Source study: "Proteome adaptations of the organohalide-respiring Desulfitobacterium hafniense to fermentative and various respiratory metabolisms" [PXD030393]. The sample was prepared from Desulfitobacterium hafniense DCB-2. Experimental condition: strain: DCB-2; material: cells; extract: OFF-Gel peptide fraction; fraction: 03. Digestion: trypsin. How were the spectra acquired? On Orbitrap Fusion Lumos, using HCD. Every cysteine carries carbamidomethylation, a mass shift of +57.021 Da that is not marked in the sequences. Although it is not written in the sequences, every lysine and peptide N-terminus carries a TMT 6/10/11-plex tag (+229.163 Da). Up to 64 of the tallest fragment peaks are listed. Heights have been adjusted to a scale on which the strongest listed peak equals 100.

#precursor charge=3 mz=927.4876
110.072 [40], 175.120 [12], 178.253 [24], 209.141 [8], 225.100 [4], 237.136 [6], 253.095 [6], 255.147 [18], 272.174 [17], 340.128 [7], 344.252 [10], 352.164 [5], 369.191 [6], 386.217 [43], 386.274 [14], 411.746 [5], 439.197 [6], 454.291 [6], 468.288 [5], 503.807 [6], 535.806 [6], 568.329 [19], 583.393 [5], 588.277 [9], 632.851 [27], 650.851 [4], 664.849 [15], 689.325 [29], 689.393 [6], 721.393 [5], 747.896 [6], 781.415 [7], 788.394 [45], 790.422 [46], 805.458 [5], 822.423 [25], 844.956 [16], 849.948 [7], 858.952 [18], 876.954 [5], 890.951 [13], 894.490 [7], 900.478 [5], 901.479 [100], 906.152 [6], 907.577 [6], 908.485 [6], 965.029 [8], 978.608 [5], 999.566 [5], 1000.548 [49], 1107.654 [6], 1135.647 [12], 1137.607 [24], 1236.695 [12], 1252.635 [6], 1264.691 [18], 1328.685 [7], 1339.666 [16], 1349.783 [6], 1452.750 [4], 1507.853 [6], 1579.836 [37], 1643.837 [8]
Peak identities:
- 110.072: imm. H
- 175.120: y1
- 209.141: int. HV-28
- 225.100: int. DH-28
- 237.136: int. HV
- 253.095: int. DH
- 255.147: y2-17
- 272.174: y2
- 340.128: int. SDH
- 352.164: int. DHV
- 369.191: y3-17
- 386.217: y3
- 386.274: b1
- 439.197: int. SDHV
- 535.806: b8^2
- 583.393: a3
- 588.277: y5
- 664.849: b10^2
- 689.325: y6
- 721.393: b11^2
- 788.394: y7
- 822.423: b13^2
- 890.951: b14^2
- 901.479: y8
- 906.152: precursor-64^3
- 999.566: b7
- 1000.548: y9
- 1135.647: b9-64
- 1137.607: y10
- 1252.635: y11
- 1264.691: b10-64
- 1328.685: b10
- 1339.666: y12
- 1452.750: y13
- 1579.836: b13-64
- 1643.837: b13
First choice: RPQM[Oxidation]GAIAEELSDHVIVTSDNPR [confident, 99%]
PTMs: oxidation on M4
Elemental formula: C114[13C]4H195N34[15N]O40S
Calculated monoisotopic mass: 2779.4126 Da
Intensity explained: 69%
Backbone bonds with an ion: 15 of 22
Organism: Desulfitobacterium hafniense
Residues whose order the peaks leave open: P2-I7, S19-D20